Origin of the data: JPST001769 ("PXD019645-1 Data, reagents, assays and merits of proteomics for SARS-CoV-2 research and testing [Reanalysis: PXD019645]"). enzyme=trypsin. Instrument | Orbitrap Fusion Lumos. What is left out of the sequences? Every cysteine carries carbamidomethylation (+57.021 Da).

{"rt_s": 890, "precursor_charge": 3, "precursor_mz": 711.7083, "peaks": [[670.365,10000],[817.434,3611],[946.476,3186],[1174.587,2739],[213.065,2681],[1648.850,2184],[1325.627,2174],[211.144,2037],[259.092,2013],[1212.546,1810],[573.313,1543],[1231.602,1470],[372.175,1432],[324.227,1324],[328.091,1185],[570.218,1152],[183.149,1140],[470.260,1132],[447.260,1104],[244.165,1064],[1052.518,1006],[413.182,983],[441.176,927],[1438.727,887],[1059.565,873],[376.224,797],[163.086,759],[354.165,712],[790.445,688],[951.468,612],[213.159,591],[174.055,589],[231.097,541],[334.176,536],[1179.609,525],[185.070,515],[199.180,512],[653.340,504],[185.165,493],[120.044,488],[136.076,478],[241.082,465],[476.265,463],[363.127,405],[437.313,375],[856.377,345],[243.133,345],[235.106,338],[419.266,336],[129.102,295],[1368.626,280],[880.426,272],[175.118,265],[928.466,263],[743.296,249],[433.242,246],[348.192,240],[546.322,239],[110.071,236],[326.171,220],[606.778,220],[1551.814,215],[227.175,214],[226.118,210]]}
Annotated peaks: imm(H) at 110.071, y1-H2O at 129.102, a2 at 231.097, b2-H2O at 241.082, y2 at 244.165, b2 at 259.092, int. LIP at 324.227, b3-H2O at 354.165, b3 at 372.175, int. LIPL at 437.313, y4 at 470.260, y10 2+ at 606.778, y7 at 880.426, y8 at 951.468, y9 at 1052.518, y10 at 1212.546, y11 at 1325.627, y12 at 1438.727, y14 at 1648.850
Best match: EELIPLILCTACLHPEPK, 99%
Elemental formula: C95H157N23O28S2; Monoisotopic mass: 2132.1010 Da; Error: +1.0 ppm; Explained intensity: 29%; Neutral mass: 2132.103 Da